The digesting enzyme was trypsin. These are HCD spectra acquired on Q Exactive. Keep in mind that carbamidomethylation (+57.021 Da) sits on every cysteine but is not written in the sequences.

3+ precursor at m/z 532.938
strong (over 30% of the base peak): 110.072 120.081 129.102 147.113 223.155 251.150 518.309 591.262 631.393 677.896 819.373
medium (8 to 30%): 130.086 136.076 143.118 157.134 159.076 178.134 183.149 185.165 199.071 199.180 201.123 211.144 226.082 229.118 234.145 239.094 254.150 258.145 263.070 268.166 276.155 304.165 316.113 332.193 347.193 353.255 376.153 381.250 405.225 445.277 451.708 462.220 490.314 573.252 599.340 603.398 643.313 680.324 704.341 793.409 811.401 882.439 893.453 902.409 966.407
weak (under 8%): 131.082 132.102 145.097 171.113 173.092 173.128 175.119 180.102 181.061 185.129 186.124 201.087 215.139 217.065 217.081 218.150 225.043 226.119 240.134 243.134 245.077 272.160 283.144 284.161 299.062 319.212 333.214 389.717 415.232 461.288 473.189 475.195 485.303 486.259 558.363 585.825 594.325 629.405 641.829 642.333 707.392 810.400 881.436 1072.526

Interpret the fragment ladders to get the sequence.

At charge 3+, a precursor m/z of 532.938 gives a neutral mass of 1595.792 Da.

The y ions, taken from the C-terminus, build up from water plus a proton (19.018):
y1 147.113: +128.095 = K
y2 276.155: +129.042 = E
y3 347.193: +71.038 = A
y4 462.220: +115.027 = D
y5 591.262: +129.042 = E
y6 704.341: +113.079 = L/I
y7 819.373: +115.032 = D
y8 966.407: +147.034 = M(+15.99)
Delta (MH+ - last y): 630.39 = an open gap

Here is the b series, read from the N-terminus and starting from a proton (1.007):
b2 251.150: +250.143 = perhaps H + L/I (order unknown)
b4 461.288: +210.138 = perhaps L/I + P (order unknown)
b5 518.309: +57.021 = G
b6 631.393: +113.084 = L/I
b8 893.453: +262.060 = perhaps D + M(+15.99) (order unknown)

From these steps alone: {250.143}{210.138}GLM(+15.99)DLEDAEK. I and L are not distinguished.

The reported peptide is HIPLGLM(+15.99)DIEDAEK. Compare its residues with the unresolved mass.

- HI: calculated 250.143, observed 250.143
- PL: calculated 210.137, observed 210.138
Whole peptide: calculated 1595.787 Da, measured 1595.792.

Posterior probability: 99%
Fragment matches: 147.113 -> y1, 276.155 -> y2, 347.193 -> y3, 462.220 -> y4, 591.262 -> y5, 704.341 -> y6, 819.373 -> y7, 966.407 -> y8, 251.150 -> b2, 461.288 -> b4, 518.309 -> b5, 631.393 -> b6, 389.717 -> b7(2+), 893.453 -> b8, 129.102 -> y1-H2O, 130.086 -> y1-NH3, 258.145 -> y2-H2O, 573.252 -> y5-H2O, 902.409 -> y8-CH4SO, 475.195 -> y8-NH3(2+), 223.155 -> a2, 490.314 -> a5, 603.398 -> a6, 143.118 -> internal LG-CO, 171.113 -> internal LG, 173.092 -> internal AE-CO, 183.149 -> internal IP-CO, 201.087 -> internal AE, 201.123 -> internal DI-CO, 211.144 -> internal IP, 215.139 -> internal IE-CO, 217.081 -> internal ED-CO, 229.118 -> internal DI, 243.134 -> internal IE, 245.077 -> internal ED, 263.070 -> internal M(+15.99)D, 268.166 -> internal PLG, 316.113 -> internal EDA, 376.153 -> internal LM(+15.99)D, 381.250 -> internal IPLG, 473.189 -> internal DIED, 643.313 -> internal PLGLM(+15.99)D, 110.072 -> imm. H